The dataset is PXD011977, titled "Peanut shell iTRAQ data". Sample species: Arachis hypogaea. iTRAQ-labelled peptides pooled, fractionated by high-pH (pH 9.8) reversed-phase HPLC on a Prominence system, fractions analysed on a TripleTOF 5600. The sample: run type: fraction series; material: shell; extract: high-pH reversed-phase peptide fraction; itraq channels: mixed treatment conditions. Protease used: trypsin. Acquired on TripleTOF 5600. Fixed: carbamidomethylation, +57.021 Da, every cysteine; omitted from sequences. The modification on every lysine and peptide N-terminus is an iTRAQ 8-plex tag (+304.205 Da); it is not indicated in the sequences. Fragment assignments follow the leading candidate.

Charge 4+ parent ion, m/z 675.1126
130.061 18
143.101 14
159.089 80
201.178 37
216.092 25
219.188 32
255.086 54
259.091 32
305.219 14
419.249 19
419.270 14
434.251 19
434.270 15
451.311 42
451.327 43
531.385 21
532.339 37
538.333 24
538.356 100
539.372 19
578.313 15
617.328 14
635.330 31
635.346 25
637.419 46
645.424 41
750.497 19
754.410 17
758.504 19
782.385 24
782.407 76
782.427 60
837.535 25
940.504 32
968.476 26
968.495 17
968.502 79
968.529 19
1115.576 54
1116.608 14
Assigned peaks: 451.31 (y1); 538.36 (y2); 637.42 (y3); 750.50 (y4); 837.54 (y5); 419.27 (y5++); 434.25 (b1); 578.31 (b3); 635.33 (b4); 782.41 (b5); 968.48 (b6); 617.33 (b4-H2O)
Assignment: EGSGFWFLSTGGDSQSLVSK - 99%
Monoisotopic mass: 2696.3907 Da | Precursor mass error: +11.3 ppm | Matched intensity: 33% | Backbone bonds with an ion: 10 of 19 | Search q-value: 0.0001 | Order not fixed by the main ion series: G2-S3, F7-Q15